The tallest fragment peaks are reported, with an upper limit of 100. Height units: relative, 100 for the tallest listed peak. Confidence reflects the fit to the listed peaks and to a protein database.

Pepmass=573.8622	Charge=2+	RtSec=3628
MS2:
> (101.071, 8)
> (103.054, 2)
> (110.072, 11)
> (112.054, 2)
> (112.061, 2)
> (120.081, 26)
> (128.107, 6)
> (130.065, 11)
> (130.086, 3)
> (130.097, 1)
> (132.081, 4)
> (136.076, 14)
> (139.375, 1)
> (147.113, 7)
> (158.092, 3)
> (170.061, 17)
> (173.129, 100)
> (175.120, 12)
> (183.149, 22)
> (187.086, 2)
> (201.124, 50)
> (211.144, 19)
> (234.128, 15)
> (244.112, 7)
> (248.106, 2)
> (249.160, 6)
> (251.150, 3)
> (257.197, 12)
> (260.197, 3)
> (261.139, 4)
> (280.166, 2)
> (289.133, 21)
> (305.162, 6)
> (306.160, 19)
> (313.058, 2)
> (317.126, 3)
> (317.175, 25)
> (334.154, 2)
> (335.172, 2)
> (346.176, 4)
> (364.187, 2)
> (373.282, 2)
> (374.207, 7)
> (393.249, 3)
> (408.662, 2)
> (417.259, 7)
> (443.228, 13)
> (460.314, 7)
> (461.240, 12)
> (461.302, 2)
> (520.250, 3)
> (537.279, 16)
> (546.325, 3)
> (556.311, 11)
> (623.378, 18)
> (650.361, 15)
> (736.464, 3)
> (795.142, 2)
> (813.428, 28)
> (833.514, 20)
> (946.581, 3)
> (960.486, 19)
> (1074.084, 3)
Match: TVLPIYSILK
Reliability: 99%
Competing matches: nothing close
Elemental formula: C56H95N11O14 | Theoretical neutral mass: 1145.7060 Da | Mass error: +3.4 ppm | Explained intensity: 40% | Backbone bonds with an ion: 8 of 9
Fragment ions: 147.113 is y1+, 260.197 is y2+, 373.282 is y3+, 460.314 is y4+, 623.378 is y5+, 736.464 is y6+, 833.514 is y7+, 417.259 is y7++, 201.124 is b2+, 130.086 is y1-NH3+, 393.249 is b4-H2O+, 173.129 is a2+, 346.176 is internal-IYS-H2O, 364.187 is internal-IYS, 374.207 is internal-PIY, 461.240 is internal-PIYS, 136.076 is imm Y

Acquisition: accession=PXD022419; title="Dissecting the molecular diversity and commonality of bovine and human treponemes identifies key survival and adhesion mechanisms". Experimental condition: organism: Treponema pedis; material: cell pellet. Proteins were proteolysed with trypsin. Analysis was carried out on Q Exactive.